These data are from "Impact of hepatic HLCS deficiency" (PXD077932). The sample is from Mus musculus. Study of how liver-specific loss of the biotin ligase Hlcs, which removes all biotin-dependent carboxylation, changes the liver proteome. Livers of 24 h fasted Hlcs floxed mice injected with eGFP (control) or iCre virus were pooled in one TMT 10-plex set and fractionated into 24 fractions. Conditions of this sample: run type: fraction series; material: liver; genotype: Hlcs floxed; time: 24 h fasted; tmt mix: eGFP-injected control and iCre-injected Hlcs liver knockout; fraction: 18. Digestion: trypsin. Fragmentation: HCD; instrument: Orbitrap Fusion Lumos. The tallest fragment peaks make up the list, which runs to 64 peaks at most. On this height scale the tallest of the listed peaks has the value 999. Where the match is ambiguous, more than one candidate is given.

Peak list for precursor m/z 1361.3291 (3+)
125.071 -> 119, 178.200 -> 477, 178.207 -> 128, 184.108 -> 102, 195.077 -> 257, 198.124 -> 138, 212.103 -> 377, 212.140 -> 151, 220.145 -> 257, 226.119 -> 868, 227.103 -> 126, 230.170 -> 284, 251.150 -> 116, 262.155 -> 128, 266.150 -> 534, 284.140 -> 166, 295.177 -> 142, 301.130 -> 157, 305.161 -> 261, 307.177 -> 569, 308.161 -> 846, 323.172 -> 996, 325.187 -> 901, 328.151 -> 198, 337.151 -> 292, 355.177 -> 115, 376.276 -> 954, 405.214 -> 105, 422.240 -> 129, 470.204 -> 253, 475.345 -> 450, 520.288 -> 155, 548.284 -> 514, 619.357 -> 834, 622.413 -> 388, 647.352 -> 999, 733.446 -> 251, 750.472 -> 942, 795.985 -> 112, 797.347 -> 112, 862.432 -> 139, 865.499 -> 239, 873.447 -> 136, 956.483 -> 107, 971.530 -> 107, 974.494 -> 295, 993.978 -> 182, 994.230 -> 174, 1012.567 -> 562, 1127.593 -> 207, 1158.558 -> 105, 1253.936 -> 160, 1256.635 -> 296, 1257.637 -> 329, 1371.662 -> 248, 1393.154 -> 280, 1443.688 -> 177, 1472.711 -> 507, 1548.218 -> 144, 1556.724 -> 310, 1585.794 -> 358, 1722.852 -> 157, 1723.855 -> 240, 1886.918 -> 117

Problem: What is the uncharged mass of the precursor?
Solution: 4080.965 Da; that is (m/z − 1.00728) times 3.

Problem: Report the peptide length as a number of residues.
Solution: It has 34 residues.

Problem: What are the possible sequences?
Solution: NPLPPQPQVPETPWADEGGSVYHLTDEDFDQFVK[TMT6plex] - near certain

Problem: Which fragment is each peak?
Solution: [(647.352, "b6"), (323.172, "PPQ internal"), (376.276, "y1"), (750.472, "y4"), (325.187, "b3"), (226.119, "PQ internal"), (308.161, "b3-NH3"), (619.357, "a6"), (307.177, "b3-H2O"), (1012.567, "y6"), (548.284, "PPQPQ internal"), (1472.711, "y10"), (475.345, "y2"), (622.413, "y3"), (212.103, "b2"), (1585.794, "y11"), (1257.637, "y8 M+1"), (1256.635, "y8"), (230.170, "whole tag"), (195.077, "b2-NH3"), (470.204, "PWAD internal"), (733.446, "y4-NH3"), (1371.662, "y9"), (1723.855, "y12 M+1"), (865.499, "y5"), (1127.593, "y7"), (328.151, "PET internal"), (284.140, "PW internal"), (301.130, "YH internal"), (1722.852, "y12"), (198.124, "PQ-CO internal"), (422.240, "b4"), (227.103, "PE internal"), (251.150, "HL internal"), (355.177, "PWA internal"), (971.530, "b9"), (405.214, "b4-NH3"), (184.108, "a2")]